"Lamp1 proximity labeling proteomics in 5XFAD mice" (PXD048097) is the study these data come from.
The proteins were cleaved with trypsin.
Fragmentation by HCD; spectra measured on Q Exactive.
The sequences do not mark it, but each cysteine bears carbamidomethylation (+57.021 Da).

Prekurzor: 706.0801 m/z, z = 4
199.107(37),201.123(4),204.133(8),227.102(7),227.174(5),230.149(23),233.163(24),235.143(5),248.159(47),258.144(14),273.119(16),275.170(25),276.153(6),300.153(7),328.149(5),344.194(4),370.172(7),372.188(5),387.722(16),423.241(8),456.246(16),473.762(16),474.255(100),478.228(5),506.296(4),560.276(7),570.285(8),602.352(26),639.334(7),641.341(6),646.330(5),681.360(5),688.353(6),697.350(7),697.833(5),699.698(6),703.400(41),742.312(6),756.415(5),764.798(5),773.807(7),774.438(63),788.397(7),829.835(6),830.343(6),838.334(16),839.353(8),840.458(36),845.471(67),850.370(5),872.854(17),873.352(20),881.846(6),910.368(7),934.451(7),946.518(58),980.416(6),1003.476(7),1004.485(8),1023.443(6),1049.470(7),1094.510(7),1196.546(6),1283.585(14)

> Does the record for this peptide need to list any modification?
Yes, it is modified: oxidation on M8 and oxidation on M13.

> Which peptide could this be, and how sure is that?
TPTGNVWM[Oxidation]THEEM[Oxidation]ESLTAATKPETK
Confidence: confident
Also possible: -

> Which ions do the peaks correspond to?
  199.107 b2
  201.123 int(SL)
  227.102 int(PE)
  230.149 y2-H2O
  248.159 y2
  273.119 int(TGN)
  300.153 b3
  328.149 int(PET)
  370.172 int(PTGN)
  372.188 int(TGNV)
  387.722 y7++
  423.241 y8++
  456.246 y4-H2O
  473.762 y9++
  474.255 y4
  570.285 b6
  602.352 y5
  703.400 y6
  756.415 y7-H2O
  773.807 b13++
  774.438 y7
  829.835 b14-NH3++
  830.343 b14-NH3++ isotope
  838.334 b14++
  845.471 y8
  872.854 b15-H2O++
  873.352 b15-NH3++
  881.846 b15++
  946.518 y9
  980.416 b17-NH3++